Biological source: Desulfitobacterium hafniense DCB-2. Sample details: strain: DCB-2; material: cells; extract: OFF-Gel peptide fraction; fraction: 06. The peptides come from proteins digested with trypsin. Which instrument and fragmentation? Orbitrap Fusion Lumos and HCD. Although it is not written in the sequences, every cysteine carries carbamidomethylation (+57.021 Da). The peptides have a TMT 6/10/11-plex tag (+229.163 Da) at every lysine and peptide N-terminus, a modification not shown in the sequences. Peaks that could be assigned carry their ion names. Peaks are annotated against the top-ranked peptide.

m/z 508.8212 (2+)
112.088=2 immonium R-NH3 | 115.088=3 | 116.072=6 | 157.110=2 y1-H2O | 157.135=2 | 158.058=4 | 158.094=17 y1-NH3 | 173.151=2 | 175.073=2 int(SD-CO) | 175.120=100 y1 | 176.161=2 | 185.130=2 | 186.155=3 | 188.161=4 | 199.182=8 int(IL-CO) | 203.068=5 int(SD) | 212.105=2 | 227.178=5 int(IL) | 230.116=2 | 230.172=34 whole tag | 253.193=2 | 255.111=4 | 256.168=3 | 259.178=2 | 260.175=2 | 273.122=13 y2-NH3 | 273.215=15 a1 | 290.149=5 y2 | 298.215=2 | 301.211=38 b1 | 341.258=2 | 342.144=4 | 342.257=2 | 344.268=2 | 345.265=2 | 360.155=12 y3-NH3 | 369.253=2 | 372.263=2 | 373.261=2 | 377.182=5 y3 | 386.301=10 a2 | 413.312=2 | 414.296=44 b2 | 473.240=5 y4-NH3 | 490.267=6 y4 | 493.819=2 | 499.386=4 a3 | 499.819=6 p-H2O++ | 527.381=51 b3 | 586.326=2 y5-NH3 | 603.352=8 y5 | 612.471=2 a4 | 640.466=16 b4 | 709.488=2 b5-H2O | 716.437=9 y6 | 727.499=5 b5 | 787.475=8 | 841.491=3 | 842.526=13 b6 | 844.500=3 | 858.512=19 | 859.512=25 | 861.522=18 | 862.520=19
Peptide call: AILLSDR
Match probability: 99%
Modified residues: only the fixed ones; Theoretical neutral mass: 1015.6229 Da; Precursor mass error: +4.9 ppm; Intensity explained: 73%; Backbone bonds with an ion: 6 of 6; Residues the ladder does not order: none